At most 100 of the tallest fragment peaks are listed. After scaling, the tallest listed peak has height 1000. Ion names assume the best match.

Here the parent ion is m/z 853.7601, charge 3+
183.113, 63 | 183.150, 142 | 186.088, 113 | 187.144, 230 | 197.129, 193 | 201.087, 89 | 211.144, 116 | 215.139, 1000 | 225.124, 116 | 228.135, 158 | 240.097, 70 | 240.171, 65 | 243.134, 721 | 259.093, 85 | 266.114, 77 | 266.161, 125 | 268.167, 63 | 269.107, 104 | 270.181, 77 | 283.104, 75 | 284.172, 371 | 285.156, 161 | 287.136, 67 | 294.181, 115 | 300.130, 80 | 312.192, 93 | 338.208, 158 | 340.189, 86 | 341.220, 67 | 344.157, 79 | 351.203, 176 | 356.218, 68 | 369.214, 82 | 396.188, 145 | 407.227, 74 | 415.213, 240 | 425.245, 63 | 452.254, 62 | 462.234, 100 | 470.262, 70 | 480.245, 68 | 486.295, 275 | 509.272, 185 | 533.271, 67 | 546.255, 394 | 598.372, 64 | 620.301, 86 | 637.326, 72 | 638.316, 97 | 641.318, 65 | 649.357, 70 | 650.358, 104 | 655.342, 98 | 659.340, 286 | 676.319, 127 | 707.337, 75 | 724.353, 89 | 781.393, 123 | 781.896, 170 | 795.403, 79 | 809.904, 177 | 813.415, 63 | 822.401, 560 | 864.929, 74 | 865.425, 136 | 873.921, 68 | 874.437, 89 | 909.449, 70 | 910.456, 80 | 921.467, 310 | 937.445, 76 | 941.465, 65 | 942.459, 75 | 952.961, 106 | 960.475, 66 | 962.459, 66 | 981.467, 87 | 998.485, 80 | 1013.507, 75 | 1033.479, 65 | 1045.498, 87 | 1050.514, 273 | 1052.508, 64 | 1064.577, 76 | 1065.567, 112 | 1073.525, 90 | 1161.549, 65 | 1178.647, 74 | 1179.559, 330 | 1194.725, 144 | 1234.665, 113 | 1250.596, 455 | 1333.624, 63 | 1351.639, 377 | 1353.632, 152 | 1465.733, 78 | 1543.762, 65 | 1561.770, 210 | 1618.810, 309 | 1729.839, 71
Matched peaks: a2 (215.139), b2 (243.134), y6 (822.401), y10 (1250.596), y4 (546.255), y11 (1351.639), y2 (284.172), y9 (1179.559), y7 (921.467), y14 (1618.810), y5 (659.340), y8 (1050.514), y3 (415.213), y13 (1561.770), b5-H2O (509.272), y14++ (809.904), y13++ 13C (781.896), LNG internal (285.156), b3-H2O (338.208), LN internal (228.135), PL-CO internal (183.150), y15-NH3++ (865.425), y11++ (676.319), y2-H2O (266.161), y13++ (781.393), PL internal (211.144), b2-H2O (225.124), PLT-H2O internal (294.181), GQ internal (186.088), y17++ (952.961), MH internal (269.107), b6 (655.342), b6-NH3 (638.316), PLT internal (312.192), AE internal (201.087), b7-H2O (724.353), b10-NH3 (981.467), y19++ (1045.498), EE internal (259.093), GPLT internal (369.214), NGQ internal (300.130), b10 (998.485), GQSA internal (344.157), b8-H2O (795.403), y15-H2O++ (864.929), b6-H2O (637.326), y15-NH3 (1729.839), y16++ (909.449), b4 (470.262), b3 (356.218), y15++ (873.921), QSA internal (287.136), LLN internal (341.220), PLTAEE internal (641.318), b9 (941.465), y8-NH3 (1033.479), y9-H2O (1161.549), y13-H2O (1543.762), b8 (813.415), GPL internal (268.167), y11-H2O (1333.624), b4-H2O (452.254)
Assignment: ELLNGQSAQGPLTAEEVYLMMHK
Estimated probability: 0.99
Modified residues: none; Precursor mass error: +3.0 ppm; Intensity explained: 74%

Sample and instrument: Proteolysis was carried out with trypsin. Precursor fragmentation: HCD.